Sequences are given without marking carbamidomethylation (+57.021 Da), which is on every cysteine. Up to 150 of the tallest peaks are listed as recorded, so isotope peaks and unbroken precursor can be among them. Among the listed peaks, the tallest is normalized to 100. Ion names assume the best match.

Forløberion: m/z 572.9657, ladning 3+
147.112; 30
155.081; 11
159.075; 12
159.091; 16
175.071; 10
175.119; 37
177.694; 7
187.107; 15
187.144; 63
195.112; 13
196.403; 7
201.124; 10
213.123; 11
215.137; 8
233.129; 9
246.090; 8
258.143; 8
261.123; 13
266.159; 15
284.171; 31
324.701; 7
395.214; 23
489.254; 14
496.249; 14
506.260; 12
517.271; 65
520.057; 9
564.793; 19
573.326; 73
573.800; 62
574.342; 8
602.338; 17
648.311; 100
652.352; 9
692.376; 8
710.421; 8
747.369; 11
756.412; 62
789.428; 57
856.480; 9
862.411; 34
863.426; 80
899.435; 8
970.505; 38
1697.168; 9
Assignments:
| m/z | ion |
|---|---|
| 175.119 | y1 +R |
| 517.271 | y4 +NVE |
| 648.311 | y5 +M |
| 862.411 | y7 +DV |
| 489.254 | b4 |
| 602.338 | b5 +I |
| 756.412 | b7 +PG |
| 970.505 | b9 +VD |
| 574.342 | a5 |
Possible identities:
#1 AFRNIPGVDVMNVER - 99%
Modifications: none; Error: -1.4 ppm; Explained intensity: 34%; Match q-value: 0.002; Source protein: Large ribosomal subunit protein uL4 (rpl-4, O02056); Location: 219-233; Taxon: Caenorhabditis elegans

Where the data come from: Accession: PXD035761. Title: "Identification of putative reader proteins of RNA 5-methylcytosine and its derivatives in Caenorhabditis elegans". The sample comes from Caenorhabditis elegans. Experimental condition: material: whole worm lysate, RNA bait pulldown; time: gravid adult; medium: NGM plates with E. coli HB101. Proteins were subjected to digestion with trypsin. For these measurements the instrument was Q Exactive. Where isotope peaks gave a fragment's charge, it was converted to its singly charged m/z.